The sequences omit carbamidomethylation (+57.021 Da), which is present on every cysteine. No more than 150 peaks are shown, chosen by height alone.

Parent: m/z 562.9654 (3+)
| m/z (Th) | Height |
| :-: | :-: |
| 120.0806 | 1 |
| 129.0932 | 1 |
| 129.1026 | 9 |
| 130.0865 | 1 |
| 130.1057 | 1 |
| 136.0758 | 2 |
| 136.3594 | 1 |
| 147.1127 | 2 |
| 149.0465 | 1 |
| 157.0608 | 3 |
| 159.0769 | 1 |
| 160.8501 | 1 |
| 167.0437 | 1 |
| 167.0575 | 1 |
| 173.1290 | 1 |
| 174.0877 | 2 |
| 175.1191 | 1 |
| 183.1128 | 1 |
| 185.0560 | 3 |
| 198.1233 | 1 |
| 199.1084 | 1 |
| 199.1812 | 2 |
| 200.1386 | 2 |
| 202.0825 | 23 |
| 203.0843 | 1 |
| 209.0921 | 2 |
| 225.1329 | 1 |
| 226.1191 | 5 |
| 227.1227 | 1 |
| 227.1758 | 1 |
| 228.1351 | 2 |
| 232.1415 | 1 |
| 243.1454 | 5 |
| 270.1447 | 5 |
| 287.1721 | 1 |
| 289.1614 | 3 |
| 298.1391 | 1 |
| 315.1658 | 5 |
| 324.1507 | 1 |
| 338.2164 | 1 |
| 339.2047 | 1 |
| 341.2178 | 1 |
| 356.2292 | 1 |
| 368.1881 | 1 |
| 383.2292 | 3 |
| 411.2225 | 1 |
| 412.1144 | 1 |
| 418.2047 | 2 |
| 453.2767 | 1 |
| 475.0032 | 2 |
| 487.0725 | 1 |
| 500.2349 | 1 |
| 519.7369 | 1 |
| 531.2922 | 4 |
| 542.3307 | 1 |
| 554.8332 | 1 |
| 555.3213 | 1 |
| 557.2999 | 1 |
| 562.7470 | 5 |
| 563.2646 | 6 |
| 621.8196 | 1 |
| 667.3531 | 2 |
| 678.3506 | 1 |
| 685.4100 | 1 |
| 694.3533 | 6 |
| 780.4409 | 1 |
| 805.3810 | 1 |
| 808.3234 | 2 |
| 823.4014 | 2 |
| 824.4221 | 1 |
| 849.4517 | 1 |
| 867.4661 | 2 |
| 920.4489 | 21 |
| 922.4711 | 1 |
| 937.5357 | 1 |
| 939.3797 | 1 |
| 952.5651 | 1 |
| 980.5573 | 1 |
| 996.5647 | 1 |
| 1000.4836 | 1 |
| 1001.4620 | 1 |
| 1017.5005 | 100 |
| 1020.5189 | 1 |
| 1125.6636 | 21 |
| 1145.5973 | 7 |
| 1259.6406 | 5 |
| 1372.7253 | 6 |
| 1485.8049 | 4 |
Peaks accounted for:
ion	m/z
y1+	175.1191
y2+	289.1614
y3+	418.2047
y4+	531.2922
y5+	694.3533
y6+	823.4014
y7+	920.4489
y8+	1017.5005
y9+	1145.5973
y10+	1259.6406
y11+	1372.7253
y12+	1485.8049
b2+	202.0825
b3+	315.1658
y6-H2O+	805.3810
y8-NH3+	1000.4836
y11-NH3++	678.3506
b2-NH3+	185.0560
b3-NH3+	298.1391
b4-NH3+	411.2225
a2+	174.0877
a3+	287.1721
int IL-CO	199.1812
int NI-CO	200.1386
int IL	227.1758
int NI	228.1351
int NK	243.1454
int NIL	341.2178
int LNK	356.2292
Y immonium	136.0758
b2+ isotope	203.0843
Candidate sequences: {"SNILNKPPEYLENR": "99%"}
PTMs: none
Chemical formula: C74H119N21O24
Error: +0.4 ppm
Matched intensity: 70%
Cleavages seen: 12 of 13
Protein match: Cap-specific mRNA (nucleoside-2'-O-)-methyltransferase 1 (LOC113498702, A0A7E5W1W8)
Measured neutral mass: 1685.874 Da
Residues whose order the peaks leave open: S1-N2

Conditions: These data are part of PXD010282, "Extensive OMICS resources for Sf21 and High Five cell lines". Organisms in this study: Spodoptera frugiperda and Trichoplusia ni. Enzyme: trypsin. Where isotope peaks gave a fragment's charge, it was converted to its singly charged m/z.